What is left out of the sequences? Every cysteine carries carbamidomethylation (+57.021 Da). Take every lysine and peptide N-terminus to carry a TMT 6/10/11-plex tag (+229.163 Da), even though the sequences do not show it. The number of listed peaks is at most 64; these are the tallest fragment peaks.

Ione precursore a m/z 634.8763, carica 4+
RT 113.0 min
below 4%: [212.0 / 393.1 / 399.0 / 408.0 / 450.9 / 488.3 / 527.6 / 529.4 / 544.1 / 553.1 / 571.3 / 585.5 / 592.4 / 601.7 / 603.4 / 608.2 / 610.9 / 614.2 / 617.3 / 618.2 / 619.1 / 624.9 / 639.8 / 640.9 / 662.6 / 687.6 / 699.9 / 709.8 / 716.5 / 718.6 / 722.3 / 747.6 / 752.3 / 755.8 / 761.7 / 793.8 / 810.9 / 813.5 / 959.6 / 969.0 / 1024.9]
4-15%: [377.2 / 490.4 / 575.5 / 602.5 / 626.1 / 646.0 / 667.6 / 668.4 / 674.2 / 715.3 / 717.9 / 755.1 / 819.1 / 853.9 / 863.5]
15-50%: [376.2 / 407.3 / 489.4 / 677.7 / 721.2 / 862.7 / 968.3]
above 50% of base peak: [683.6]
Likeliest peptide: KEDLIYLTSDSPNILK, 0.99
Modifications: only the fixed ones; Explained intensity: 39%; Bonds covered: 9 of 15; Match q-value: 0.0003; Protein's organism: Homo sapiens; Observed mass: 2535.476 Da; Residues the ladder does not order: K1-I5, Y6-L7, P12-N13
Assigned peaks: b11(2+) (862.7); y2 (489.4); y1 (376.2); b13(2+) (968.3); y5(2+) or b3-18(2+) (407.3); b10(2+) (819.1); b7(2+) (667.6); y2 M+1 (490.4); b8(2+) (717.9); y1 M+1 (377.2); b9(2+) (761.7); b5(2+) (529.4)

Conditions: Taxon: Homo sapiens. Recorded for this sample: fraction: 18. Protein cleavage by trypsin. These are CID spectra acquired on Orbitrap Fusion Lumos. Fragment masses are of low resolution, good to about 0.5 m/z.